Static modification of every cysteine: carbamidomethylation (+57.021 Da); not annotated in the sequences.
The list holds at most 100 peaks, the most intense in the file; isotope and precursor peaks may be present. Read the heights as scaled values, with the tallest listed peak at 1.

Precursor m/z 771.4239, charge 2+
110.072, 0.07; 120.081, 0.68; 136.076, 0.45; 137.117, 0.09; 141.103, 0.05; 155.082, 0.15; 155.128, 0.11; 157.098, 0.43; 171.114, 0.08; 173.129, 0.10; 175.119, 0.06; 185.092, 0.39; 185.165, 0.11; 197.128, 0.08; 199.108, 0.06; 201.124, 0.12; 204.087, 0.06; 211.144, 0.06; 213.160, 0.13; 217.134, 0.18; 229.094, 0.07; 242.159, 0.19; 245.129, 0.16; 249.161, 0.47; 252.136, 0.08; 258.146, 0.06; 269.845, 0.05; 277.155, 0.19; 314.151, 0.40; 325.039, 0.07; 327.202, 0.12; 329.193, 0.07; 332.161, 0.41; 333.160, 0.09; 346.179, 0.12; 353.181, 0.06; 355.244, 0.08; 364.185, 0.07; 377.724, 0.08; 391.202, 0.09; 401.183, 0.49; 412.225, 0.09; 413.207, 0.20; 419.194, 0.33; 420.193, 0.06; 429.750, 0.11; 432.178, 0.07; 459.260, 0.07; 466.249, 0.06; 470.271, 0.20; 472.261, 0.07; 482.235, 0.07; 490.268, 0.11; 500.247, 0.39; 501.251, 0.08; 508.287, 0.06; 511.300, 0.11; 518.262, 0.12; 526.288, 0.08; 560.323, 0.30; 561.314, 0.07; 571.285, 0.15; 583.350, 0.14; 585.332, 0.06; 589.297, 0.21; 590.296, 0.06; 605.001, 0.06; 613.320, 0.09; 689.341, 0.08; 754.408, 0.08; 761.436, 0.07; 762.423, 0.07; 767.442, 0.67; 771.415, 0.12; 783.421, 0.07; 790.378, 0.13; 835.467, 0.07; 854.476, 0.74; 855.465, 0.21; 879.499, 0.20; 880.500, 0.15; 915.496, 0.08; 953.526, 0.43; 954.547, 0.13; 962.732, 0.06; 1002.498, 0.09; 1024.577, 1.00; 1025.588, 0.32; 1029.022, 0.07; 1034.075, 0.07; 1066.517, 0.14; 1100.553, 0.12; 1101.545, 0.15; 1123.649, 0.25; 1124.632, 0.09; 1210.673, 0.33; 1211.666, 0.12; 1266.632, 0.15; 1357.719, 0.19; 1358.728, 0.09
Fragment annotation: 155.13 is y1, 242.16 is y2, 355.24 is y3, 470.27 is y4, 583.35 is y5, 767.44 is y7, 854.48 is y8, 1024.58 is y10, 1123.65 is y11, 1210.67 is y12, 185.09 is b2, 332.16 is b3, 419.19 is b4, 518.26 is b5, 589.30 is b6, 137.12 is y1-H2O, 314.15 is b3-H2O, 401.18 is b4-H2O, 500.25 is b5-H2O, 571.29 is b6-H2O, 157.10 is a2, 490.27 is a5, 762.42 is p-H2O^2, 771.42 is p^2, 171.11 is VA internal, 173.13 is SL-CO internal, 201.12 is SL internal, 217.13 is PF-CO internal, 245.13 is PF internal, 258.15 is SVA internal, 413.21 is PSLD internal, 526.29 is PSLDL internal, 613.32 is PSLDLS internal, 120.08 is imm. F, 420.19 is b4 13C, 501.25 is b5-H2O 13C, 590.30 is b6 13C, 1025.59 is y10 13C
Proposed peptide: SPFSVAVSPSLDLSK(+8.01) 90%
Elemental formula: C63[13C]6H112N14[15N]2O23
Theoretical neutral mass: 1540.8228 Da
Precursor mass error: +6.8 ppm
Bond coverage: 12 of 14
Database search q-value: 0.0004
Source protein: Filamin-A (FLNA, P21333)
Species: Homo sapiens
Order not fixed by the main ion series: S1-P2, P9-S10

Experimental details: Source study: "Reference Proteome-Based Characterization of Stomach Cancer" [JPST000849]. Sample: Homo sapiens. Conditions of this sample: strain: MKN-45; material: cells; health: stomach cancer; fraction: fraction 7. The protease here was trypsin. Recorded with HCD fragmentation (instrument: Q Exactive).